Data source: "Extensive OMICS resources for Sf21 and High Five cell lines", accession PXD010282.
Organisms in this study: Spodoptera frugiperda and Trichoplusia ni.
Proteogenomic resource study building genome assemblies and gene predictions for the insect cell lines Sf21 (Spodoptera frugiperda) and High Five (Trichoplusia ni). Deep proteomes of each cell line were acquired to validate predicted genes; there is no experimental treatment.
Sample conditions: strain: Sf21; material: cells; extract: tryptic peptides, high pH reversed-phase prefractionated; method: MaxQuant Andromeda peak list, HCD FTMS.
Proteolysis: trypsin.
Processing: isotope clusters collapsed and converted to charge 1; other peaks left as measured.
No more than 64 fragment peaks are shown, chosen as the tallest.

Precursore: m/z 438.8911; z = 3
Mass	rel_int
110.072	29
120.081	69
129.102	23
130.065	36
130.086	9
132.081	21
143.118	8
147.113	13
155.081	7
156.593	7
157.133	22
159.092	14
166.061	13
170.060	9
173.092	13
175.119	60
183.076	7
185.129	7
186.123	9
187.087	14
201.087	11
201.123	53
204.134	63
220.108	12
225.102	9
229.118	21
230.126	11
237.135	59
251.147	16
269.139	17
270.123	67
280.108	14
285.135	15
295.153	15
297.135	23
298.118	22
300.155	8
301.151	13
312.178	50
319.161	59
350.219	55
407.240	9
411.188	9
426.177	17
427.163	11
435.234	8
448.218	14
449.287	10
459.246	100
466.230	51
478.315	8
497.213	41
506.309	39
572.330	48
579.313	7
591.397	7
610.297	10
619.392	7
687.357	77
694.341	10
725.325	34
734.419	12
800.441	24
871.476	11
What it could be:
1. QWEALDIFHR - 0.99
Modifications: none | Molecular formula: C61H87N17O16 | Theoretical neutral mass: 1313.6517 Da | Cleavages seen: 7 of 9 | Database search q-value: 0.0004 | Precursor neutral mass: 1313.651 Da | Order not fixed by the main ion series: Q1-E3
Fragment assignments:
110.07: imm(H)
120.08: imm(F)
156.59: y_2++
157.13: internal AL-CO
159.09: imm(W)
173.09: internal EA-CO
175.12: y_1
183.08: internal EA-H2O
185.13: internal AL
201.09: internal EA
201.12: internal LD-CO
229.12: internal LD
230.13: y_3++
285.14: internal FH
295.15: y_2-NH3
297.14: b_2-H2O
298.12: b_2-NH3
300.16: internal ALD
312.18: y_2
426.18: b_3-H2O
427.16: b_3-NH3
459.25: y_3
497.21: b_4-H2O
572.33: y_4
610.30: b_5-H2O
687.36: y_5
725.33: b_6-H2O
800.44: y_6
871.48: y_7